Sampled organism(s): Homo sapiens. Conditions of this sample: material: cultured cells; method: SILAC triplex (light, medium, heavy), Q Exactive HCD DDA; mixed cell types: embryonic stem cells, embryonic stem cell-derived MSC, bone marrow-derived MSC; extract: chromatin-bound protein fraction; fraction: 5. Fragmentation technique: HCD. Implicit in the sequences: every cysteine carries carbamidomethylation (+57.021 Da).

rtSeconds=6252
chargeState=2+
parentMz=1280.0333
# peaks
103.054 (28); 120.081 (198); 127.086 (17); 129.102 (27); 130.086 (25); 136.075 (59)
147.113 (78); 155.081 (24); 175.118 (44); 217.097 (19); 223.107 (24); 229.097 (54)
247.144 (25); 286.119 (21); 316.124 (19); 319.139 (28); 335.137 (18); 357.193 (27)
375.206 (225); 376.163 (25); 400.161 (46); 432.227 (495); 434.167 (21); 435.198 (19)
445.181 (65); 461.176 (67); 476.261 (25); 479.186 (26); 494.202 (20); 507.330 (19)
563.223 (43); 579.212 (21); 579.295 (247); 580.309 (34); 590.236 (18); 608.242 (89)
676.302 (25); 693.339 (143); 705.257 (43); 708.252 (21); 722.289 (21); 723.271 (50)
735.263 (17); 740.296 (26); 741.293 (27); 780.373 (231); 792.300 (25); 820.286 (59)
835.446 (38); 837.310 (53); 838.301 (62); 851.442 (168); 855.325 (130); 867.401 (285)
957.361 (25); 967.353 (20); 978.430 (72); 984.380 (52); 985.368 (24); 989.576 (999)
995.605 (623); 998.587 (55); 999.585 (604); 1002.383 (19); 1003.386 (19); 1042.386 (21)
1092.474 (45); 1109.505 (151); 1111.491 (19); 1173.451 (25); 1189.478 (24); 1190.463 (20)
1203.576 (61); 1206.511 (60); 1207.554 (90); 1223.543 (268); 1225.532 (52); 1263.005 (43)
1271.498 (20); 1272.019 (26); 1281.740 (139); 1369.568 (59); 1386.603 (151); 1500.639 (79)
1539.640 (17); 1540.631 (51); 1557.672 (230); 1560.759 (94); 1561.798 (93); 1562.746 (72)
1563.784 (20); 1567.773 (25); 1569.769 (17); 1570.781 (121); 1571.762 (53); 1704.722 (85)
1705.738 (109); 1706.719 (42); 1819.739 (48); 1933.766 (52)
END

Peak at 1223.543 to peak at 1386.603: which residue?
Peak-to-peak difference 163.060; matches tyrosine (Y), residue mass 163.063.

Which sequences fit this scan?
FGGGGSYNDFGNYNNQSSNFGPMK
How sure: almost certain, 99%

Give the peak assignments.
120.081,Imm-F
127.086,int. GP-CO
129.102,y1-H2O
130.086,y1-NH3
136.075,Imm-Y
147.113,y1
155.081,int. GP
286.119,int. GPM
319.139,b4
335.137,int. GNY
357.193,y3-H2O
375.206,y3
376.163,b5
432.227,y4
434.167,int. NDFG
445.181,b6-H2O
579.295,y5
608.242,b7-H2O
676.302,y6-NH3
693.339,y6
722.289,b8-H2O
723.271,b8-NH3
740.296,b8
780.373,y7
837.310,b9-H2O
838.301,b9-NH3
855.325,b9
867.401,y8
978.430,y9-NH3
984.380,b10-H2O
985.368,b10-NH3
1002.383,b10
1003.386,b10 M+1
1042.386,b11-NH3
1092.474,y19++
1109.505,y10
1173.451,b12
1206.511,y23++
1223.543,y11
1271.498,p-NH3++
1369.568,y12-NH3
1386.603,y12
1500.639,y13
1539.640,y14-H2O
1540.631,y14-NH3
1557.672,y14
1704.722,y15
1705.738,y15 M+1
1819.739,y16

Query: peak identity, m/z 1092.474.
That's y19++ at m/z 1092.474, in other words the last 19 residues (SYNDFGNYNNQSSNFGPMK), charge 2+.

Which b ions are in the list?
b4, b5, b8, b9, b10 and b12.

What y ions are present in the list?
y1, y3, y4, y5, y6, y7, y8, y10, y11, y12, y13, y14, y15, y16, y19 and y23.

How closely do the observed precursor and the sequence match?
The deviation from the calculated m/z of 1280.0351 is -1.4 ppm.